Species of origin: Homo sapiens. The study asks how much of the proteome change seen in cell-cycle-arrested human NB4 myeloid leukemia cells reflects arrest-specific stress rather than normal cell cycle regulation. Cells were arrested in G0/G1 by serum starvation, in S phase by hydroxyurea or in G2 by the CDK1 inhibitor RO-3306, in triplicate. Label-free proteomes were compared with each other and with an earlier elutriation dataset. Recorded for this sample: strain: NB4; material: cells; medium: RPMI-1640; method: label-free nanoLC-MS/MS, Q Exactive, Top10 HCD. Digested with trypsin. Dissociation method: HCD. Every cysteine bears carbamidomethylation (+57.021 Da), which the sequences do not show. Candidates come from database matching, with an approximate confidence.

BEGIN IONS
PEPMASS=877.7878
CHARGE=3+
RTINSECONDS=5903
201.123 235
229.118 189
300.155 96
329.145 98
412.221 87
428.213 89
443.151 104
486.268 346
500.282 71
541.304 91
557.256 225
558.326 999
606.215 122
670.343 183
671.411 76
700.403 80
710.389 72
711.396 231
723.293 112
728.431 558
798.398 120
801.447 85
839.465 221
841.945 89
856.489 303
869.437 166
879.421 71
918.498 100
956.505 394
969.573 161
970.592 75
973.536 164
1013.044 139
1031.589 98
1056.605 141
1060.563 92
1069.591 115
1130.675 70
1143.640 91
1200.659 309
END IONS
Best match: DIAQQ(deam)LQATCTSLGSSIQGLPTNVK (very likely, 85%) or DIAQ(deam)QLQATCTSLGSSIQGLPTNVK (long shot, 5%)
Theoretical neutral mass: 2630.3221 Da
Backbone bonds with an ion: 15 of 24
Species: Homo sapiens
Measured neutral mass: 2630.342 Da
Residues whose order the peaks leave open: D1-I2, T9-L13, P21-K25
Annotated peaks (top candidate): 558.33 -> y5, 728.43 -> y7, 1200.66 -> y12, 856.49 -> y8, 201.12 -> a2, 557.26 -> b5, 839.47 -> y8-NH3, 229.12 -> b2, 670.34 -> b6, 869.44 -> b8, 969.57 -> y9, 1056.61 -> y10, 798.40 -> b7, 329.15 -> internal-AQQ(deam), 300.16 -> b3, 1143.64 -> y11, 541.30 -> y5-NH3, 428.21 -> b4, 412.22 -> internal-PTNV, 671.41 -> y6